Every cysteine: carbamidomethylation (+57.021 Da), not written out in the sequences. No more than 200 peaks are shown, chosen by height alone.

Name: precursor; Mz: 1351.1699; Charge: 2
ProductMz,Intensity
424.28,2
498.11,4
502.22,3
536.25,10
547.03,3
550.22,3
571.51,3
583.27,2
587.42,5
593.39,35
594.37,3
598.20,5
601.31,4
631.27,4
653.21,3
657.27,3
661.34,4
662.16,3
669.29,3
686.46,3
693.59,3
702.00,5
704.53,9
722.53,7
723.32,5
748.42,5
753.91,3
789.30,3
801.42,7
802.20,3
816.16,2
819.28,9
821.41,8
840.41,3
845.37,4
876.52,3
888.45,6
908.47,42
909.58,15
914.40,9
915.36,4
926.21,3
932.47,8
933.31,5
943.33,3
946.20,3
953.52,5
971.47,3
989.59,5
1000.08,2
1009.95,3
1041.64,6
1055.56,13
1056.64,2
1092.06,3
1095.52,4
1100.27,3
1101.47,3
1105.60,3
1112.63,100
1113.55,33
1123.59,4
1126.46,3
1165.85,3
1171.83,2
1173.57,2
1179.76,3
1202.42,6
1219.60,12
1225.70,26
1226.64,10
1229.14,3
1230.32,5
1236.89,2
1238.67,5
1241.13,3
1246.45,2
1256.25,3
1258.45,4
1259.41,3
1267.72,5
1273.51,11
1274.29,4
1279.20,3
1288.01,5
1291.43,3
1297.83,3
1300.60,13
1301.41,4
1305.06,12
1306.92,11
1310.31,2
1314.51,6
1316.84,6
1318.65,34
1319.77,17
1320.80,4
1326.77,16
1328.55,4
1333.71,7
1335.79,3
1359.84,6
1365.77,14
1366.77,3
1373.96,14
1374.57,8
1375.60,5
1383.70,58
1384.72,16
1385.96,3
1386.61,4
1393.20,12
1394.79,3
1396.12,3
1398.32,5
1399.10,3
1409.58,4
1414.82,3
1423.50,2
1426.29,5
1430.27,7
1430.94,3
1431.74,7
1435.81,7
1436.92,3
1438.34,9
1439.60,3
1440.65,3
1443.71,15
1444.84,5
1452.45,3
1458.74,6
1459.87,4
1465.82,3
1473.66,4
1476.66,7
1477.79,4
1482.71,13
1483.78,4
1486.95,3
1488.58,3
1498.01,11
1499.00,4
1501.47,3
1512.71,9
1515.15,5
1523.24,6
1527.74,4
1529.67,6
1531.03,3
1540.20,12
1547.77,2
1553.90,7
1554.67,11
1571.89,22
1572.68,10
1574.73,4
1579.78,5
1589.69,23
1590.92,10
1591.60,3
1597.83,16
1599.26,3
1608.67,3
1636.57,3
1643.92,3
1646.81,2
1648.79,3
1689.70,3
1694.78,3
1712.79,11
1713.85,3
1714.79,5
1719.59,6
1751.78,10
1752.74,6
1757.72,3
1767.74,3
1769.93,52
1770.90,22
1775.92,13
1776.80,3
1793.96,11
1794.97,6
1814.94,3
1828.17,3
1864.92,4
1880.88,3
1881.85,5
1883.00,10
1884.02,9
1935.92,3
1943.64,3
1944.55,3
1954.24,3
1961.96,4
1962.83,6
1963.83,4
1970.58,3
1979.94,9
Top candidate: SADFVVEAIGDDVGTLGFSVEGPSQAK(+6.02) [0.99]
PTMs: a heavy SILAC label on K27; Chemical formula: C112[13C]6H183N29O43; Matched intensity: 55%; From protein: Filamin-A (Flna, Q8BTM8); Location: 594-620; Neutral mass: 2700.325 Da; Residues whose order the peaks leave open: S1-E7, P23-K27
Fragment ions:
- 502.22: b5-H2O+
- 536.25: y5+
- 593.39: y6+
- 594.37: y6+ 13C
- 601.31: b6-H2O+
- 748.42: b7+
- 801.42: b8-H2O+
- 819.28: b8+
- 821.41: y8+
- 908.47: y9+
- 909.58: y9+ 13C
- 914.40: b9-H2O+
- 915.36: b9-H2O+ 13C
- 932.47: b9+
- 933.31: b9+ 13C
- 971.47: b10-H2O+
- 989.59: b10+
- 1055.56: y10+
- 1056.64: y10+ 13C
- 1095.52: y11-NH3+
- 1112.63: y11+
- 1113.55: y11+ 13C
- 1219.60: b12+
- 1225.70: y12+
- 1226.64: y12+ 13C
- 1300.60: b13-H2O+
- 1301.41: b13-H2O+ 13C
- 1318.65: b13+
- 1319.77: b13+ 13C
- 1326.77: y13+
- 1365.77: y14-H2O+
- 1383.70: y14+
- 1384.72: y14+ 13C
- 1458.74: b15-H2O+
- 1459.87: b15-H2O+ 13C
- 1465.82: y15-NH3+
- 1476.66: b15+
- 1477.79: b15+ 13C
- 1482.71: y15+
- 1483.78: y15+ 13C
- 1579.78: y16-H2O+
- 1589.69: b16+
- 1597.83: y16+
- 1646.81: b17+
- 1712.79: y17+
- 1713.85: y17+ 13C
- 1769.93: y18+
- 1770.90: y18+ 13C
- 1775.92: b18-H2O+
- 1776.80: b18-H2O+ 13C
- 1793.96: b18+
- 1794.97: b18+ 13C
- 1864.92: y19-H2O+
- 1880.88: b19+
- 1883.00: y19+
- 1884.02: y19+ 13C
- 1961.96: b20-H2O+
- 1962.83: b20-H2O+ 13C
- 1979.94: b20+

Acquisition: The sample comes from Mus musculus. Recorded for this sample: treatment: pulsed SILAC heavy lysine diet. Proteolytic enzyme: trypsin. Fragmentation mode: CID. The fragment scans are low resolution (about ±0.5 m/z).